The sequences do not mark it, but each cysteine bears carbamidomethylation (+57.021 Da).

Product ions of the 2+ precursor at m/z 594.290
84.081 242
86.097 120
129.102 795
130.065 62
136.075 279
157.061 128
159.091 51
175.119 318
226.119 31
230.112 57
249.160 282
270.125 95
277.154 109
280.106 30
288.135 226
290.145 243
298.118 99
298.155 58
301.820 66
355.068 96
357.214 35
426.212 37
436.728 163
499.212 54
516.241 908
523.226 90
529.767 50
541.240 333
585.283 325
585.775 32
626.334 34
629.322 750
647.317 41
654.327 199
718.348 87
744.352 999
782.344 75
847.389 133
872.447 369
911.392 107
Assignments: 175.12 [y1 +R], 290.15 [y2 +D], 516.24 [y4 +PE], 629.32 [y5 +L], 744.35 [y6 +D], 872.45 [y7 +K], 436.73 [y7^2], 529.77 [y8^2 +W], 499.21 [y4-NH3], 298.12 [b2-H2O], 426.21 [b3-H2O], 541.24 [b4-H2O], 654.33 [b5-H2O], 288.14 [a2], 585.28 [p-H2O^2], 585.78 [p-NH3^2], 357.21 [internal-KDL], 84.08 [Imm-K-NH3], 86.10 [Imm-L/I], 159.09 [Imm-W]
ID: EWKDLPEDR, confident
Modifications: none | Theoretical neutral mass: 1186.5619 Da | Intensity explained: 68% | Cleavages seen: 7 of 8 | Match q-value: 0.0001 | Protein's organism: Sordaria macrospora | Observed mass: 1186.565 Da

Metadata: Organism of origin: Sordaria macrospora. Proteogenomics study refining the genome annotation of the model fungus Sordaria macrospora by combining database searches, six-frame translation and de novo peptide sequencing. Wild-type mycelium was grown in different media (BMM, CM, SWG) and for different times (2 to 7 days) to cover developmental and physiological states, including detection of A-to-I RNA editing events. Peptides were generated by digestion with trypsin.